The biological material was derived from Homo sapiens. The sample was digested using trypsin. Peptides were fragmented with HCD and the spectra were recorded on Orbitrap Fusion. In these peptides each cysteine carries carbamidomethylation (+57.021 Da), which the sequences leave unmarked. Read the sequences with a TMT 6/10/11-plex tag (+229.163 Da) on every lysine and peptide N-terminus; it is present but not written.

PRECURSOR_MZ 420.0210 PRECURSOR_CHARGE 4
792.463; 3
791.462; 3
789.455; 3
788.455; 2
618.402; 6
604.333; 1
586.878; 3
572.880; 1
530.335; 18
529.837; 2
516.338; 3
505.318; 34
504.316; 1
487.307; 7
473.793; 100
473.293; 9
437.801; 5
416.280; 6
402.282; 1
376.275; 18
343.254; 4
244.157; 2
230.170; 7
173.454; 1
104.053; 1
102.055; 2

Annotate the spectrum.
[(376.275, "y1 +K"), (505.318, "y2 +E"), (618.402, "y3 +L"), (343.254, "b1 +I"), (416.280, "b3^2 +MK"), (473.793, "b4^2 +D"), (530.335, "b5^2 +I"), (586.878, "b6^2 +L"), (487.307, "y2-18"), (244.157, "y2-18^2"), (473.293, "internal-KD"), (604.333, "internal-MKD"), (102.055, "imm(E)"), (104.053, "imm(M)"), (230.170, "tag ion")]

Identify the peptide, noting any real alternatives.
IMKDILEK, probability 0.99

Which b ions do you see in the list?
b1, b3, b4, b5 and b6.

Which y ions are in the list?
y1, y2 and y3.

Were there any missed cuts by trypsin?
Yes, 1; the enzyme did not cut after K3.